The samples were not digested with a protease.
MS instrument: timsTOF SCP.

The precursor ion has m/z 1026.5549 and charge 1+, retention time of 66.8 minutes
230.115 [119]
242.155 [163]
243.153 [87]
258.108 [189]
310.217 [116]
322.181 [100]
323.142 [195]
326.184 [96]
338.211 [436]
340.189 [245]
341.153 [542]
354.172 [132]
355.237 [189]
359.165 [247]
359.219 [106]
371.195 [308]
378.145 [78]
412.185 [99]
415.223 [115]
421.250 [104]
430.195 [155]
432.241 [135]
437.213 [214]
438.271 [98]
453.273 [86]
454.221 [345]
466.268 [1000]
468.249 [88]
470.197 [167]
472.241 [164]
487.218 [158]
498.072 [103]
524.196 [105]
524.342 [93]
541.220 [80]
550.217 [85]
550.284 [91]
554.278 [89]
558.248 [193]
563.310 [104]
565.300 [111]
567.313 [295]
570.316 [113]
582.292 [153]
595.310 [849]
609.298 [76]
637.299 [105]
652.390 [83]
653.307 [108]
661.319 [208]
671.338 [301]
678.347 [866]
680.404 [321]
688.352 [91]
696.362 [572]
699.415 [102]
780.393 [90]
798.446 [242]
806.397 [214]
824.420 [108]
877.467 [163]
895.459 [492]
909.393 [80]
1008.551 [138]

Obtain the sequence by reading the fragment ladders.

The precursor, m/z 1026.5549 with charge state 1+, has neutral mass 1025.548 Da.

We read the b series from the N-terminus, starting from a proton (1.007):
b? 338.211: +337.204 = residues left unassigned
b? 466.268: +128.057 = Q
b? 595.310: +129.042 = E
b? 696.362: +101.052 = T
b? 824.420: +128.058 = Q
b? 895.459: +71.039 = A
Difference between MH+ less water and the last b ion: 113.09 = L/I

Sequence with mass gaps: [337.204 Da]QETQAL. Any L could be I.

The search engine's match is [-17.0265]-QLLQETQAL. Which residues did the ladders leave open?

The gap of 337.204 is [-17.0265]-QLL, calculated 337.200.
Whole peptide: calculated 1025.539 Da, measured 1025.548.

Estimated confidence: 0.99
Peak identities:
internal TQ 230.115
internal LQ 242.155
internal QE 258.108
a3 310.217
b3 338.211
internal LLQ 355.237
internal LQE 371.195
y4-17 415.223
internal ETQA 430.195
a4 438.271
b4 466.268
internal LQET 472.241
internal QETQ 487.218
a5 567.313
b5 595.310
y6-18 671.338
b6-18 678.347
b6 696.362
b7 824.420
b8 895.459
parent-18 1008.551